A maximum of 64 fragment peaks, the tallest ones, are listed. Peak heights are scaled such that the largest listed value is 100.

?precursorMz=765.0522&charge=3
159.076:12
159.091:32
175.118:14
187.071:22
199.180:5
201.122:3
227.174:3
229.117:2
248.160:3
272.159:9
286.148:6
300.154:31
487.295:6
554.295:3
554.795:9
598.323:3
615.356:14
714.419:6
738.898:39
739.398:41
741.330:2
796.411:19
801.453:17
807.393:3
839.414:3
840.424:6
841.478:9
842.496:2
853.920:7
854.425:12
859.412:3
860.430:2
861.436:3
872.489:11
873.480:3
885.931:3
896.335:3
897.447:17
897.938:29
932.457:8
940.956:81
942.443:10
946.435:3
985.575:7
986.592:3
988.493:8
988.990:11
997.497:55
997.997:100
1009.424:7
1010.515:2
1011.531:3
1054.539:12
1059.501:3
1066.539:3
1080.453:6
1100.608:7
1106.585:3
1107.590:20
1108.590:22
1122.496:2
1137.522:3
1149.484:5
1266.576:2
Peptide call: DAILSSDDYGRDLASVQALQR
Conf.: very high
Modified residues: none
Molecular formula: C96H157N29O36
Error: +0.1 ppm
Intensity explained: 71%
Backbone bonds with an ion: 15 of 20
Stretches of unproven order: D1-A2, Y9-R11, A18-Q20
Annotated peaks: 159.08 (a2), 175.12 (y1), 187.07 (b2), 199.18 (int IL-CO), 201.12 (int LS), 227.17 (int IL), 229.12 (int DL), 272.16 (a3), 286.15 (y2-NH3), 300.15 (b3), 487.30 (y4), 598.32 (y5-NH3), 615.36 (y5), 714.42 (y6), 738.90 (y13^2+), 739.40 (y13^2+ 13C), 796.41 (y14^2+), 801.45 (y7), 853.92 (y15^2+), 854.43 (y15^2+ 13C), 872.49 (y8), 897.45 (y16^2+), 940.96 (y17^2+), 985.58 (y9), 988.49 (y18-H2O^2+), 988.99 (y18-NH3^2+), 997.50 (y18^2+), 998.00 (y18^2+ 13C), 1100.61 (y10)

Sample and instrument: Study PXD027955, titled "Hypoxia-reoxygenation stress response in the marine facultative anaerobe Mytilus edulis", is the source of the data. The sample was prepared from Mytilus edulis. Recorded for this sample: material: digestive gland mitochondria; extract: phosphoprotein enrichment; treatment: hypoxia-reoxygenation (10 min anoxia, 15 min reoxygenation). Enzymatic digestion was performed using trypsin. Acquisition was done on Q Exactive.